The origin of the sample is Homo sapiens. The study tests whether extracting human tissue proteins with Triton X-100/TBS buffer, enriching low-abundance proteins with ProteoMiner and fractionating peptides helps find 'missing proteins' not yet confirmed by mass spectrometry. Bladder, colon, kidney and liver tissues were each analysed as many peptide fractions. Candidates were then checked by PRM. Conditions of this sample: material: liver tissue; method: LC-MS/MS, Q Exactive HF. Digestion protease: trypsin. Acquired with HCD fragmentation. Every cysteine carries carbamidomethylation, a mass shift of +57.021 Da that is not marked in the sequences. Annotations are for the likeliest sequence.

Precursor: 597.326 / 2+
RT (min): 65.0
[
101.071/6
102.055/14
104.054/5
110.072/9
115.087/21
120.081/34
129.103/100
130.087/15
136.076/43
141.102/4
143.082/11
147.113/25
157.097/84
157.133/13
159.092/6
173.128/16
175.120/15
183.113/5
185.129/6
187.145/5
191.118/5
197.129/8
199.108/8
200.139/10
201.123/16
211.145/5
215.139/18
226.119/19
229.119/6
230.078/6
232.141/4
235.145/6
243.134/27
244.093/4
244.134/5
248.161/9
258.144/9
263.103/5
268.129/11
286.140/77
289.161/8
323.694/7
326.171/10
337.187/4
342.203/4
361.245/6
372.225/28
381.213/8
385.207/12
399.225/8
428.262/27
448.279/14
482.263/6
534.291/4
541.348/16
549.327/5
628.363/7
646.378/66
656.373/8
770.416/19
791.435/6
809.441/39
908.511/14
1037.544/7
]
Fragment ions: 147.113 y1 | 248.161 y2 | 361.245 y3 | 448.279 y4 | 549.327 y5 | 646.378 y6 | 323.694 y6^2 | 809.441 y7 | 908.511 y8 | 1037.544 y9 | 157.097 b1 | 286.140 b2 | 385.207 b3 | 130.087 y1-17 | 628.363 y6-18 | 791.435 y7-18 | 268.129 b2-18 | 129.103 a1 | 258.144 a2 | 173.128 int(SL-28) | 183.113 int(SL-18) | 187.145 int(LT-28) | 197.129 int(LT-18) | 199.108 int(PT) | 201.123 int(SL) | 215.139 int(LT) | 229.119 int(EV) | 399.225 int(PTSL) | 102.055 imm(E) | 136.076 imm(Y)
Best match: (carb)-LEVYPTSLTK
Conf.: high
Modifications: carbamylation on the N-terminus; Chemical formula: C54H88N12O18; Monoisotopic mass: 1192.6340 Da; Matched intensity: 64%; Bonds covered: 9 of 9; Precursor neutral mass: 1192.637 Da; Residues whose order the peaks leave open: none